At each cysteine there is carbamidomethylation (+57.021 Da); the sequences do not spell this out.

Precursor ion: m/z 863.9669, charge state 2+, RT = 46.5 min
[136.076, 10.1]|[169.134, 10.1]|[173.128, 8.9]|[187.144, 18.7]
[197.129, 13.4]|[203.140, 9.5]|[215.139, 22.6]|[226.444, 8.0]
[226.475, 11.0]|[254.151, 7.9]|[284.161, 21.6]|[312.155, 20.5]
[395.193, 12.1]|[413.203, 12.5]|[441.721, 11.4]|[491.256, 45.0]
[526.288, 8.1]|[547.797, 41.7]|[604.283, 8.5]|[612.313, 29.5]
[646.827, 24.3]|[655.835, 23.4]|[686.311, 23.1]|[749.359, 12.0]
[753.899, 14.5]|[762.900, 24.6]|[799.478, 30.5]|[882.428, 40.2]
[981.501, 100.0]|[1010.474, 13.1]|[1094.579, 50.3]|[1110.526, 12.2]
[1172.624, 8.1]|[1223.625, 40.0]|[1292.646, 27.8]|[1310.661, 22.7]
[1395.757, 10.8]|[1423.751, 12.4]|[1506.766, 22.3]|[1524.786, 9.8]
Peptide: SDRPTEPVVIESITIA
Match probability: 99%
Modified residues: none; Molecular formula: C75H127N19O27; Monoisotopic mass: 1725.9149 Da; Neutral mass: 1725.919 Da; Order not fixed by the main ion series: S1-E6, P7-V8, I15-A16
Annotation: y2 (203.140), b6 (686.311), b8 (882.428), b8(2+) (441.721), b9 (981.501), b9(2+) (491.256), b10 (1094.579), b10(2+) (547.797), b11 (1223.625), b11(2+) (612.313), b12 (1310.661), b12(2+) (655.835), b13 (1423.751), b14 (1524.786), b14(2+) (762.900), b12-H2O (1292.646), b12-H2O(2+) (646.827), b14-H2O(2+) (753.899), a13 (1395.757), internal PV-CO (169.134), internal IT-CO (187.144), internal PV (197.129), internal IT (215.139)

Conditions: The study examines the function of DivIVA-domain proteins of Mycobacterium smegmatis, here the interaction partners of Msm5083 in lipid biogenesis. Anti-FLAG immunoprecipitates from a strain expressing 3XFLAG-tagged Msm5083 and from a control strain carrying the empty 3XFLAG vector, both grown 12 h, were compared in four biological replicates each. Sample conditions: organism: Mycobacterium smegmatis; material: cell lysate immunoprecipitate; treatment: anti-FLAG pull-down; time: 12 h growth. Digest: trypsin. Note that the data were acquired on orbitrap with HCD fragmentation.